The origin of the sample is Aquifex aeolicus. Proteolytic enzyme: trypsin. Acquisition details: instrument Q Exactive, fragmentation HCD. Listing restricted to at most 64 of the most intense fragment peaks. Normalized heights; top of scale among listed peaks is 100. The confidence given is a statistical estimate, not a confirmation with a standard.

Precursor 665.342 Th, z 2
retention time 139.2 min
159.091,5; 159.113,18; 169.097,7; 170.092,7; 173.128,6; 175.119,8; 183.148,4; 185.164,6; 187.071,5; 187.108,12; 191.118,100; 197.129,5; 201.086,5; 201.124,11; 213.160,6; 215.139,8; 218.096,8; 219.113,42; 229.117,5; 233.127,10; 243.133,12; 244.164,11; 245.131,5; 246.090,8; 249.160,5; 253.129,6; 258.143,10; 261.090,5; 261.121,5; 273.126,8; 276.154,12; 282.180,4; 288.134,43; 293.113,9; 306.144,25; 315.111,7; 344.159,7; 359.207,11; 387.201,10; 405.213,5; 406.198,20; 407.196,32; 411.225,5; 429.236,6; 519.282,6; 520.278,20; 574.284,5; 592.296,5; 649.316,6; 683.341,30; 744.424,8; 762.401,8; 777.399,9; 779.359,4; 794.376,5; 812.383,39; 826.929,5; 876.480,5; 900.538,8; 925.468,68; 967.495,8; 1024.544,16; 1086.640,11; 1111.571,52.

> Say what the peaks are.
276.15: y2 +EK
407.20: y3 +M
520.28: y4 +L
683.34: y5 +Y
812.38: y6 +E
925.47: y7 +L
1024.54: y8 +V
1111.57: y9 +S
219.11: b2 +AF
306.14: b3 +S
405.21: b4 +V
258.14: y2-H2O
794.38: y6-H2O
288.13: b3-H2O
387.20: b4-H2O
191.12: a2
159.11: int. SV-CO
169.10: int. SV-H2O
185.16: int. VL-CO
187.11: int. SV
213.16: int. VL
215.14: int. LE-CO
243.13: int. LE
245.13: int. LM
261.09: int. ME
293.11: int. EY
406.20: int. LEY
429.24: int. SVLE
519.28: int. LEYL

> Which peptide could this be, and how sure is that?
  AFSVLEYLMEK (confidence 0.99)

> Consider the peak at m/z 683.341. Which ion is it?
The peak at m/z 683.341 belongs to y5, i.e. the last 5 residues (YLMEK), charge 1+.

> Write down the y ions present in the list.
y2, y3, y4, y5, y6, y7, y8 and y9.

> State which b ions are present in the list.
b2, b3 and b4.

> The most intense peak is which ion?
Ion: a2. m/z: 191.118. Corresponds to the first 2 residues (AF), charge 1+, minus CO.